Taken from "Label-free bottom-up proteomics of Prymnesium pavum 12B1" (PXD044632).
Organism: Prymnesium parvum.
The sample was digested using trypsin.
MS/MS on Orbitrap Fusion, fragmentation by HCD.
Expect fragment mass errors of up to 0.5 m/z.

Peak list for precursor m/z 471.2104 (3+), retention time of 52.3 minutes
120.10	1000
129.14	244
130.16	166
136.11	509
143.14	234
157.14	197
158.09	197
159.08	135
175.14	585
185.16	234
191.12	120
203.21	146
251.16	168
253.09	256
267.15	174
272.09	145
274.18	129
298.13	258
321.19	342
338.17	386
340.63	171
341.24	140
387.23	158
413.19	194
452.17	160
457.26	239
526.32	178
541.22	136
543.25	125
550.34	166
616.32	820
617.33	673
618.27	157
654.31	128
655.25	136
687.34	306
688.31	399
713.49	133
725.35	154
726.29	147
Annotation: imm F (120.10); imm Y (136.11); y1-H2O (157.14); y1 (175.14); b2 (274.18); y2-NH3 (321.19); y2 (338.17); y3-NH3 (452.17); b4 (526.32); y4 (616.32); b5 (654.31); y5 (687.34); b6 (725.35)
Plausible peptides:
  LC[+57.0215]HDQAAFMYR	0.99
Mods: carbamidomethylation on C2
Intensity explained: 47%
Backbone bonds with an ion: 7 of 10
From protein: ShKT domain-containing protein (AB1Y20_023137, A0AB34JDI6)
Taxon: Prymnesium parvum
Measured neutral mass: 1410.609 Da